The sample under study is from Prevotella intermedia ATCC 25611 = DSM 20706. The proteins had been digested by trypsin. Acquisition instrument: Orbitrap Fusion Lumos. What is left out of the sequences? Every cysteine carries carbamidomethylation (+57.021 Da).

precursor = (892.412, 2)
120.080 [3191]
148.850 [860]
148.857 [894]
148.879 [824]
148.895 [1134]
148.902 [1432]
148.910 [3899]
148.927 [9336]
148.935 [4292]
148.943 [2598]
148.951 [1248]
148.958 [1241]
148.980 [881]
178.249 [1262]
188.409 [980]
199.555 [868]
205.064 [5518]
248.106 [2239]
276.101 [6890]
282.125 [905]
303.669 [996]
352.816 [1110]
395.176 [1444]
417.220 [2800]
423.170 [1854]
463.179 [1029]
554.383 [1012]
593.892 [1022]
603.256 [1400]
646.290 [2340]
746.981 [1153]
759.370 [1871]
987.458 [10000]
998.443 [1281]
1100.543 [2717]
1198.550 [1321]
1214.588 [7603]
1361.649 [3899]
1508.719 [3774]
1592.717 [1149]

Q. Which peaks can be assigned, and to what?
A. 120.080 imm. F | 205.064 b2 | 248.106 a3 | 276.101 b3 | 395.176 a4 | 417.220 y3 | 423.170 b4 | 646.290 y5 | 759.370 y6 | 987.458 y8 | 1100.543 y9 | 1214.588 y10 | 1361.649 y11 | 1508.719 y12

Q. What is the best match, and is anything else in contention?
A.
* M(ox)GAFFNINNLNDNQR: confident, 99%

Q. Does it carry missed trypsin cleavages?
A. None present.

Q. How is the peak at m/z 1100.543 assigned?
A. m/z 1100.543 is y9: the last 9 residues (INNLNDNQR), charge 1+.